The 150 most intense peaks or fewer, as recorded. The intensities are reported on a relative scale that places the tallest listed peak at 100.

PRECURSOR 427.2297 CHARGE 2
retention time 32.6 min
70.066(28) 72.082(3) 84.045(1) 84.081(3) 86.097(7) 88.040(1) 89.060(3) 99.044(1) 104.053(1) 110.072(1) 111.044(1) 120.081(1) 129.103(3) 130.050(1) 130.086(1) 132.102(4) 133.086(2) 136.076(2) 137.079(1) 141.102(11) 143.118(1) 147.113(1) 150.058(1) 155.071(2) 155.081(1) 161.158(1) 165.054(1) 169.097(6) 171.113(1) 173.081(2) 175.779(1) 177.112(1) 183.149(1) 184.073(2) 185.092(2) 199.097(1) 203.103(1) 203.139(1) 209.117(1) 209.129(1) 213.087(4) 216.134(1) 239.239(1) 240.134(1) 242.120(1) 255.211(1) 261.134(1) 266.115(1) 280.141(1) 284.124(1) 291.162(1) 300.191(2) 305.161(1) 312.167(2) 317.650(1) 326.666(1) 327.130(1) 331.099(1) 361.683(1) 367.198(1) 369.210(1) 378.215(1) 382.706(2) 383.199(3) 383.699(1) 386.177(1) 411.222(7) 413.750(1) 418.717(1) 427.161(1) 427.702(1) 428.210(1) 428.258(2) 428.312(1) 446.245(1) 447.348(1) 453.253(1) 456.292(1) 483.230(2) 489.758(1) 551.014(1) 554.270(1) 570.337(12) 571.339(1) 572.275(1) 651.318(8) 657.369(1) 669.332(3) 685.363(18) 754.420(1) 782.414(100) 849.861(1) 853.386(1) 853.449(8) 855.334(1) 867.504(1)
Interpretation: APDNRPAL
Certainty: secure
Modified residues: none
Monoisotopic mass: 852.4454 Da
Error: -0.6 ppm
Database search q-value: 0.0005
Source protein: Mucin-1 (MUC1, P15941)
Residues: 941-948
Order not shown by the fragments: none
Labelled peaks: 782.414: y_7; 70.066: imm(P); 685.363: y_6; 570.337: y_5; 141.102: a_2; 853.449: precursor; 651.318: b_6; 86.097: imm(L/I); 169.097: b_2; 213.087: PD internal; 132.102: y_1; 383.199: y_7-NH3²⁺; 185.092: PD-CO internal; 382.706: y_7-H2O²⁺; 483.230: PDNR internal; 300.191: y_3; 456.292: y_4; 386.177: DNR internal; 418.717: precursor-NH3²⁺; 554.270: b_5; 203.139: y_2; 361.683: b_7²⁺; 88.040: imm(D); 571.339: y_5 isotope; 284.124: b_3; 383.699: y_7-NH3²⁺ isotope; 327.130: PDN internal; 266.115: b_3-H2O; 317.650: b_6-NH3²⁺

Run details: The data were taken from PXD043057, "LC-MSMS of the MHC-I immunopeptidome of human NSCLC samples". The biological source of the sample is Homo sapiens. Recorded for this sample: material: lung tumor tissue; clinical group: non-small cell lung carcinoma; extract: MHC class I immunoprecipitation (W6/32), eluted peptides. No protease was added before measurement. The data come from orbitrap.